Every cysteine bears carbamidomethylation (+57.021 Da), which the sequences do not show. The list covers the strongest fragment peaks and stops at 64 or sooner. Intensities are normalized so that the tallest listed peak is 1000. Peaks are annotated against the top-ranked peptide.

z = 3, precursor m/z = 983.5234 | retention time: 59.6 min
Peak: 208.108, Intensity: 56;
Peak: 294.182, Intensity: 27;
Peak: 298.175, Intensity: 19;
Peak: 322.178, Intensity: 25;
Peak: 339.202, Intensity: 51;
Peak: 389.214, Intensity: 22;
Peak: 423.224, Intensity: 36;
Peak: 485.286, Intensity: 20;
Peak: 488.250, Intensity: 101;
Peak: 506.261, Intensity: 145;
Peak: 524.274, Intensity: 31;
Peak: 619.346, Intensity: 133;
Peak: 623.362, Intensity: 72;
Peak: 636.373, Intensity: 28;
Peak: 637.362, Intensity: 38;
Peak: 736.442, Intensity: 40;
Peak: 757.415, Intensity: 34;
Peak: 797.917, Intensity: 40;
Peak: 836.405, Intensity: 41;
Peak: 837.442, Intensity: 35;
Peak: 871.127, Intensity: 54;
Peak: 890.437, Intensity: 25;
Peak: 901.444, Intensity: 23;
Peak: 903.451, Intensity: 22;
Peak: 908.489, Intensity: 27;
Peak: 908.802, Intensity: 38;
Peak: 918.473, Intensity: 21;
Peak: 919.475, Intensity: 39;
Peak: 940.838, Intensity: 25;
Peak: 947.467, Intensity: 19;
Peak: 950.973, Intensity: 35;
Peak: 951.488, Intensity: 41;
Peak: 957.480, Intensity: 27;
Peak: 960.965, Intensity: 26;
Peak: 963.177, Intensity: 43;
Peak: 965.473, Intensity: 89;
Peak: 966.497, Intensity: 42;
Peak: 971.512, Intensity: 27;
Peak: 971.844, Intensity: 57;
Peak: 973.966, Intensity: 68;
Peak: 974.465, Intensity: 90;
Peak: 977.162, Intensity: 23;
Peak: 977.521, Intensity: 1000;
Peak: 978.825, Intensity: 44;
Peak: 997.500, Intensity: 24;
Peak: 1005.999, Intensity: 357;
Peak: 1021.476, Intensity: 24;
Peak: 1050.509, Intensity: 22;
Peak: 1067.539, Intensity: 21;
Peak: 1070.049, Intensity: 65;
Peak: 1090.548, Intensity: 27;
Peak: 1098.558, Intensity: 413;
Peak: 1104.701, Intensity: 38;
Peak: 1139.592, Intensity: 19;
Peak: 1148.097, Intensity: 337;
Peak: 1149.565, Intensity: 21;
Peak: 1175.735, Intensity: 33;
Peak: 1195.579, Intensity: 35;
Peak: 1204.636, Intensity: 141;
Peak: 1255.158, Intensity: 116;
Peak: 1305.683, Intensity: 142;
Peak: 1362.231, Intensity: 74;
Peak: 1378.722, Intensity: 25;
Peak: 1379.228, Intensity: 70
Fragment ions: 389.214 = y3+ +VDR | 890.437 = y7+ | 836.405 = y14++ | 957.480 = y16++ +IE | 1005.999 = y17++ +P | 1070.049 = y18++ +K | 1098.558 = y19++ +G | 1148.097 = y20++ +V | 1204.636 = y21++ +I | 1255.158 = y22++ +T | 1305.683 = y23++ +T | 1362.231 = y24++ +I | 908.489 = y24+++ | 940.838 = y25+++ +P | 339.202 = b3+ +QPI | 1195.579 = y10-NH3+ | 1139.592 = y20-NH3++ | 208.108 = b2-H2O+ | 322.178 = b3-NH3+ | 423.224 = b4-NH3+ | 524.274 = b5-NH3+ | 636.373 = b6-H2O+ | 637.362 = b6-NH3+ | 1378.722 = b25-H2O++ | 977.521 = prec-H2O+++ | 1379.228 = b25-H2O++ isotope
Peptide matches:
* QPITTIVGKPIEVQMTPQPSREEVDR: good
Molecular formula: C127H214N36O42S; Theoretical neutral mass: 2947.5437 Da; Share of listed intensity explained: 66%; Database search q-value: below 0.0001; Taxon: Mus musculus; Precursor neutral mass: 2947.548 Da; Stretches of unproven order: I11-E12, V13-P19, S20-E23, V24-R26

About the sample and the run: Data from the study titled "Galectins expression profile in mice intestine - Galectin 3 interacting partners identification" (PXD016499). Species: Mus musculus. The sample: strain: C57BL/6; material: jejunum enterocytes. Proteolytic enzyme: trypsin. The method of fragmentation was HCD.